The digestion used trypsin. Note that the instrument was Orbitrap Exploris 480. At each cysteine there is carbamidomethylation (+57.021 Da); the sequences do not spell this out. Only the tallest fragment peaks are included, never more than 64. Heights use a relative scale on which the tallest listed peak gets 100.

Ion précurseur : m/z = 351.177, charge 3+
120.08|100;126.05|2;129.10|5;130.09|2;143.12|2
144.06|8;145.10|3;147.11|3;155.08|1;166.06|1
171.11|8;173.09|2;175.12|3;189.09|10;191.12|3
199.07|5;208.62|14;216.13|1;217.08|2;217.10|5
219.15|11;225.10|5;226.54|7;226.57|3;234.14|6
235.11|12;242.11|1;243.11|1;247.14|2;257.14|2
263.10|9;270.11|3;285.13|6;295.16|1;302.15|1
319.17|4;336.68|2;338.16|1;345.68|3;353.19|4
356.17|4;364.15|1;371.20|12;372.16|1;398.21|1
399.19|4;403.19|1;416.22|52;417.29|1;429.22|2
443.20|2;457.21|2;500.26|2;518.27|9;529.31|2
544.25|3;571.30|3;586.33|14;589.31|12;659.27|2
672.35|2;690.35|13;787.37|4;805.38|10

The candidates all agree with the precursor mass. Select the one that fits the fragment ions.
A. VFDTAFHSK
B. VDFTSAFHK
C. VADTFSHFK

Which one? A, VFDTAFHSK. The matched b and y ions number 11 for A, 5 for B and 3 for C.

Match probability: 99%
Peaks accounted for:
mz,ion
120.08,imm F
129.10,y(1)-H2O
130.09,y(1)-NH3
145.10,internal TA-CO
147.11,y(1)
155.08,internal TA-H2O
173.09,internal TA
216.13,y(2)-H2O
219.15,a(2)
225.10,internal HS
234.14,y(2)
235.11,internal FD-CO
247.14,b(2)
257.14,internal FH-CO
263.10,internal FD
285.13,internal FH
295.16,y(5) 2+
336.68,y(6)-H2O 2+
345.68,y(6) 2+
353.19,y(3)-H2O
356.17,internal AFH
364.15,internal FDT
371.20,y(3)
403.19,y(7) 2+
443.20,internal AFHS
500.26,y(4)-H2O
518.27,y(4)
571.30,y(5)-H2O
589.31,y(5)
690.35,y(6)
787.37,y(7)-H2O
805.38,y(7)